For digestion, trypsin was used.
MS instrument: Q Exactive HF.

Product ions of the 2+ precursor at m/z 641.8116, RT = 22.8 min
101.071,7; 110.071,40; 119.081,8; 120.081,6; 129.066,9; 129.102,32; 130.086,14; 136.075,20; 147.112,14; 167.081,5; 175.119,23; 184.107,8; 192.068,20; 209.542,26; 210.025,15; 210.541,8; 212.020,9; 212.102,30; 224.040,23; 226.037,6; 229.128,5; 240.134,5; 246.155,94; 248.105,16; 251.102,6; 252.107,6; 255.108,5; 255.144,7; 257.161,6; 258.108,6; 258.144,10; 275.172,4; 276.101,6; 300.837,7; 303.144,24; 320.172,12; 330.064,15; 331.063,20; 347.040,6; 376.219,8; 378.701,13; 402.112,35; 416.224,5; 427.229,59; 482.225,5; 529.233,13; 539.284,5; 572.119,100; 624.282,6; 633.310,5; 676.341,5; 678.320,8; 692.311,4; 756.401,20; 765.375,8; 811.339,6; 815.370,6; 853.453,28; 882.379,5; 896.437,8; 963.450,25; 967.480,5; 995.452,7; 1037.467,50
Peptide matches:
  YRPTQEFDAR (90%)
PTMs: none
Molecular formula: C56H83N17O18
Monoisotopic mass: 1281.6102 Da
Intensity explained: 26%
Neutral mass: 1281.609 Da
Order taken from the database: Y1-R2, P3-D8
Peak assignments:
| m/z | ion |
|---|---|
| 101.07 | Imm-Q |
| 120.08 | Imm-F |
| 136.08 | Imm-Y |
| 175.12 | y1 |
| 229.13 | y2-NH3 |
| 246.16 | y2 |
| 303.14 | b2-NH3 |
| 320.17 | b2 |
| 482.23 | y8^2 |
| 963.45 | y8 |
| 1037.47 | b8 |